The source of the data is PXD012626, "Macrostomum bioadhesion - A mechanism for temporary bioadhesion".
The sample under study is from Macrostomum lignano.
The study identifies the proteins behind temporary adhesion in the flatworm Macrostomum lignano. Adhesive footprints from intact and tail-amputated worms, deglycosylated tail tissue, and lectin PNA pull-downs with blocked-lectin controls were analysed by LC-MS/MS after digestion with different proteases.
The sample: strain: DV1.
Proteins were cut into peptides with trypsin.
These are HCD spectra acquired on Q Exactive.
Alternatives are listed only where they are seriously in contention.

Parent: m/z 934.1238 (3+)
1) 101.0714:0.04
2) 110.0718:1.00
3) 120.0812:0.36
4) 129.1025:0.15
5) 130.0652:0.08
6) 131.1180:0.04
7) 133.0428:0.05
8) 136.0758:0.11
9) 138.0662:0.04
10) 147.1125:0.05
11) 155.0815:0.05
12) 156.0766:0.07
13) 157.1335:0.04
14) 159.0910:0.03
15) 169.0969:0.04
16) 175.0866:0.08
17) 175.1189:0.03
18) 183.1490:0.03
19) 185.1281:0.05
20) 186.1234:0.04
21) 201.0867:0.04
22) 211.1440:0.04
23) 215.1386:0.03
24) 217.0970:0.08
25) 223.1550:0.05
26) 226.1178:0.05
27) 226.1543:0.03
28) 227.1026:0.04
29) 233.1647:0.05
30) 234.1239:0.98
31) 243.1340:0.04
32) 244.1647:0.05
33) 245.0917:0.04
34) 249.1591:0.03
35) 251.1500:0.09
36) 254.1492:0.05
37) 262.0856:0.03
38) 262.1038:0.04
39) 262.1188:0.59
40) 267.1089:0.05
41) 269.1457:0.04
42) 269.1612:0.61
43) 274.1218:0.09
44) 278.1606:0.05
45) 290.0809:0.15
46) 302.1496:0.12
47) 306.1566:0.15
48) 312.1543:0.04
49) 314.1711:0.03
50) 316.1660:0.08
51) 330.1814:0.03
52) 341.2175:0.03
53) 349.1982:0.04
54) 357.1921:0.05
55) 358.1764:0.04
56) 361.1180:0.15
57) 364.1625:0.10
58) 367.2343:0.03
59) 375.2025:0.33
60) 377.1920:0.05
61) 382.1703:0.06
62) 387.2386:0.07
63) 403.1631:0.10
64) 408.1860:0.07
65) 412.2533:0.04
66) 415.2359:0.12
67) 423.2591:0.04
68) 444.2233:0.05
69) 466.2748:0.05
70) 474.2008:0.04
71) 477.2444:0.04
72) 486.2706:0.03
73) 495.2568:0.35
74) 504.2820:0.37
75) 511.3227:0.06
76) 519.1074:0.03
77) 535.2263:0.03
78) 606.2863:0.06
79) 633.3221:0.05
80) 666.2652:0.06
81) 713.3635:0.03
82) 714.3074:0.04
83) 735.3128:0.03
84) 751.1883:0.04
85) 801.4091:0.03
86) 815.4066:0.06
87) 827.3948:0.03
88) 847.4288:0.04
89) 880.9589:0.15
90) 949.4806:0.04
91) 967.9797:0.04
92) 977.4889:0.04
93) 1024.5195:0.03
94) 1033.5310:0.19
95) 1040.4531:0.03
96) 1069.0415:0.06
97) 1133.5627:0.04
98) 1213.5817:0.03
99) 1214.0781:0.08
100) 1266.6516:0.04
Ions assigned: y2 = 269.16, y4 = 495.26, y15++ = 880.96, y16++ = 949.48, y18++ = 1033.53, y19++ = 1069.04, y20++ = 1133.56, y21++ = 1213.58, b2 = 262.12, b3 = 375.20, b4 = 535.23, b6 = 735.31, b9 = 1040.45, y2-H2O = 251.15, y4-H2O = 477.24, y5-H2O = 606.29, y7-H2O = 847.43, y18-H2O++ = 1024.52, b2-NH3 = 245.09, b3-H2O = 357.19, b3-NH3 = 358.18, a2 = 234.12, internal AP = 169.10, internal EA = 201.09, internal IE-CO = 215.14, internal PQ = 226.12, internal EP = 227.10, internal IE = 243.13, internal C(+57.02)E-CO = 262.09, internal EH = 267.11, internal IC(+57.02) = 274.12, internal C(+57.02)E = 290.08, internal PAH = 306.16, internal C(+57.02)EA = 361.12, internal PEH = 364.16, internal APAH = 377.19, internal IC(+57.02)E = 403.16, internal IC(+57.02)EA = 474.20, imm(Q) = 101.07, imm(H) = 110.07, imm(F) = 120.08, imm(C(cam)) = 133.04, y21++ isotope = 1214.08
Plausible peptides:
* NFIC(+57.02)EAPAHPAAQRPQFQIEPEHL: 0.90
Matched intensity: 67%
Cleavages seen: 9 of 23
Organism: Macrostomum lignano
Neutral mass: 2799.350 Da
Peptide ends: one end was not made by the enzyme